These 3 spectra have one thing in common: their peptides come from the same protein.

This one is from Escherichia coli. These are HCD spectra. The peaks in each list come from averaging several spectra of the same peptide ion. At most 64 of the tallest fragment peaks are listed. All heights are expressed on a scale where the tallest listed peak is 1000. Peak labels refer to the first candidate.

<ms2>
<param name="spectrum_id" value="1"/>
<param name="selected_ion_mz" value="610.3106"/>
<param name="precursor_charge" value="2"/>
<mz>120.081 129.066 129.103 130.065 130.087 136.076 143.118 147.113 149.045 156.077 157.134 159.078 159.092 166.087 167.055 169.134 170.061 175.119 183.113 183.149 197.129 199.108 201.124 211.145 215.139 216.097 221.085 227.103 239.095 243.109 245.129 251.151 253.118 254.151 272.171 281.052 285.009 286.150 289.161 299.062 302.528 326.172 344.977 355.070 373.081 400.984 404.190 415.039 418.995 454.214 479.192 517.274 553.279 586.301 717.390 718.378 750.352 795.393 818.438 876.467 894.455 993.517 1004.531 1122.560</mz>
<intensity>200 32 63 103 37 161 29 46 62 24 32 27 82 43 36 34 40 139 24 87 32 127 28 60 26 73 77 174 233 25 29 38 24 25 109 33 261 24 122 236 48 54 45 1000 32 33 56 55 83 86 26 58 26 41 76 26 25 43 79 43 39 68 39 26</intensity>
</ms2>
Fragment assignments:
147.113 y1
454.214 y3
553.279 y4
795.393 y6
894.455 y7
993.517 y8
1122.560 y9
227.103 b2
326.172 b3
129.103 y1-H2O
130.087 y1-NH3
199.108 a2
120.081 imm. F
Top candidate: PEVVNQVC[+57.0215]FK
Estimated probability: 99%

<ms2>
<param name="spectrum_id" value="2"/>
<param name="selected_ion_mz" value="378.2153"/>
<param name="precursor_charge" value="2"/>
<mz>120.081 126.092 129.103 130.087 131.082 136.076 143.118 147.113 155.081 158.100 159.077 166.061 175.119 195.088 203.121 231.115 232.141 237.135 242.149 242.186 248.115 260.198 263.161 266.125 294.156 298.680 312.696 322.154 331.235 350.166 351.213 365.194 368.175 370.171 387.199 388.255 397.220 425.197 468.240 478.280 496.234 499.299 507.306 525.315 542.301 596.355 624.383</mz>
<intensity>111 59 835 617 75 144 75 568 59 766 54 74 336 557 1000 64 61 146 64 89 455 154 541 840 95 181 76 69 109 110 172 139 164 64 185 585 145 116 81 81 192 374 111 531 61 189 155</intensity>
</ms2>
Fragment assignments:
147.113 y1
260.198 y2
331.235 y3
388.255 y4
525.315 y5
263.161 y5++
624.383 y6
312.696 y6++
231.115 b2
368.175 b3
425.197 b4
496.234 b5
129.103 y1-H2O
130.087 y1-NH3
242.186 y2-H2O
350.166 b3-H2O
203.121 a2
468.240 a5
195.088 internal HG
237.135 internal VH
242.149 internal GAL
266.125 internal HGA
294.156 internal VHG
365.194 internal VHGA
Top candidate: MVHGALK
Estimated probability: 99%

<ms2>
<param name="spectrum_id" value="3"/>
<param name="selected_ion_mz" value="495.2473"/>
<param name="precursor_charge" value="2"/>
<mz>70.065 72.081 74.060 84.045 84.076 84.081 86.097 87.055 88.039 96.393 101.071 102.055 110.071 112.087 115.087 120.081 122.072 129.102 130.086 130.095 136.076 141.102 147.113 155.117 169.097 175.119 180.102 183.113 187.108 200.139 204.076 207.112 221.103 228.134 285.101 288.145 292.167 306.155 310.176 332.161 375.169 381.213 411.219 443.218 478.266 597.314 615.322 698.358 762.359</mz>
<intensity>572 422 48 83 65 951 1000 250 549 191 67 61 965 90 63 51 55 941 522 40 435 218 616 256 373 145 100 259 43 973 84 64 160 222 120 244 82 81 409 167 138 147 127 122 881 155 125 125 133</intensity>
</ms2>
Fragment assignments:
147.113 y1
310.176 y2
381.213 y3
478.266 y4
615.322 y5
762.359 y6
228.134 b2
375.169 b3
129.102 y1-H2O
130.086 y1-NH3
292.167 y2-H2O
698.358 y6-CH4SO
87.055 a1
200.139 a2
141.102 internal PA-CO
169.097 internal PA
285.101 internal M[+15.9949]H
306.155 internal HPA
332.161 internal PAY
70.065 imm. P
84.081 imm. K-NH3
86.097 imm. L/I
110.071 imm. H
136.076 imm. Y
Top candidate: NLM[+15.9949]HPAYK
Estimated probability: 99%

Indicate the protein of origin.
Aspartate ammonia-lyase (aspA, P0AC38).

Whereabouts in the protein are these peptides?
MVHGALK (279-285), PEVVNQVCFK (333-342), NLMHPAYK (461-468).

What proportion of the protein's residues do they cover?
A total of 25 of 478 residues (5%).